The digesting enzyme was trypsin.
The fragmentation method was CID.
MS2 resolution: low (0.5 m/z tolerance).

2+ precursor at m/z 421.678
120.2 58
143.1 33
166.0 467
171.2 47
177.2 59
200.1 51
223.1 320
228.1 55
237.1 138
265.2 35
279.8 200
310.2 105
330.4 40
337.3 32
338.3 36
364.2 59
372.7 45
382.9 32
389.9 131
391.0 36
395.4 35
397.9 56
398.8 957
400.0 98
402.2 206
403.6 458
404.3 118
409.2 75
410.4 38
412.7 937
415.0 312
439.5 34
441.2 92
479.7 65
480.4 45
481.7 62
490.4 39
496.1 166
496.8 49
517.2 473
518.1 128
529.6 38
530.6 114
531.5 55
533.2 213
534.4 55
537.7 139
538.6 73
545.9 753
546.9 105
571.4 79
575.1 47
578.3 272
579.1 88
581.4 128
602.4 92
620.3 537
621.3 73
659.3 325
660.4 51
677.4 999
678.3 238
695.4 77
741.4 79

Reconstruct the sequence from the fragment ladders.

The precursor at m/z 421.678, charge 2+, has a neutral mass of 841.341 Da.

Series: y; read from: C-terminus; start: water plus a proton (19.018):
y1 166.0: +147.0 = F
y2 223.1: +57.1 = G
y3 310.2: +87.1 = S
y4 441.2: +131.0 = M
y5 578.3: +137.1 = H
y6 741.4: +163.1 = Y
From the last y ion up to MH+: 100.9 = T

b series read N-terminus first; origin at a proton (1.007):
b2 265.2: +264.2 = a gap that could be T + Y
b3 402.2: +137.0 = H
b4 533.2: +131.0 = M
b5 620.3: +87.1 = S
b6 677.4: +57.1 = G
MH+ less water exceeds the last b ion by 146.9, corresponding to F

The match is TYHMSGF (calculated mass 841.343 Da).

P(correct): 99%
Labelled peaks: 166.0 (y1) | 223.1 (y2) | 310.2 (y3) | 441.2 (y4) | 578.3 (y5) | 741.4 (y6) | 265.2 (b2) | 402.2 (b3) | 533.2 (b4) | 620.3 (b5) | 677.4 (b6) | 659.3 (b6-H2O) | 237.1 (a2) | 412.7 (prec-H2O++) | 120.2 (immonium F) | 534.4 (b4 iso1) | 579.1 (y5 iso1) | 621.3 (b5 iso1) | 660.4 (b6-H2O iso1) | 678.3 (b6 iso1)